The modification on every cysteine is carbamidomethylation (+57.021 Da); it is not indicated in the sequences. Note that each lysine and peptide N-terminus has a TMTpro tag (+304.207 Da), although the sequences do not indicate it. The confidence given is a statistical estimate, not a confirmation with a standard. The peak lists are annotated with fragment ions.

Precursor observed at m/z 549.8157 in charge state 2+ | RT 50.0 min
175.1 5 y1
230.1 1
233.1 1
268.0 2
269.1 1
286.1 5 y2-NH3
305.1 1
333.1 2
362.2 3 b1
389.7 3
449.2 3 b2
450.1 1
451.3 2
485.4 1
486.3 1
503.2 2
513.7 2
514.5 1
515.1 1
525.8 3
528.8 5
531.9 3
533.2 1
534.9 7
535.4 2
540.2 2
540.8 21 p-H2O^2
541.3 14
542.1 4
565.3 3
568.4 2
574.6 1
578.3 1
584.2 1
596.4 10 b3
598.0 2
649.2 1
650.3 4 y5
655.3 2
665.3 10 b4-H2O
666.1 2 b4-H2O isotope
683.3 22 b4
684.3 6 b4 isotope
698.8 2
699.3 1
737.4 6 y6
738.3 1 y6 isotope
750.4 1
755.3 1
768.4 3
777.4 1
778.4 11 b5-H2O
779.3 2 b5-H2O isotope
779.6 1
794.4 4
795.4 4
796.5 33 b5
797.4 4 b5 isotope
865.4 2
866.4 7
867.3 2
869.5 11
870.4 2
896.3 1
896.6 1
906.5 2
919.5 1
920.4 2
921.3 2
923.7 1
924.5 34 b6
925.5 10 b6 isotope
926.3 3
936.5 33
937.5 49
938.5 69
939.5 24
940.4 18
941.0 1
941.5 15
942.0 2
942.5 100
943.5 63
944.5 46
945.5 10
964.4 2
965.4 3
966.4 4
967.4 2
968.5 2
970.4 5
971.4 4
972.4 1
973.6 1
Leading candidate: GSFSIQR - very high, 99%
Mass error: +1.3 ppm; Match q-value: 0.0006; Organism: Macaca mulatta; Neutral mass: 1097.617 Da; Order taken from the database: none

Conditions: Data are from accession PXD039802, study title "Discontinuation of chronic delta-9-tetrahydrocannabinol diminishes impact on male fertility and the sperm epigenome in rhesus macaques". The specimen is from Macaca mulatta. The sample: run type: fraction series; material: seminal fluid; mixed conditions: pre-THC, moderate THC, heavy THC and post-discontinuation samples plus pooled reference. The digesting enzyme was trypsin. The peptides were measured on Orbitrap Fusion. Low-resolution MS/MS; allow 0.5 m/z on fragment masses.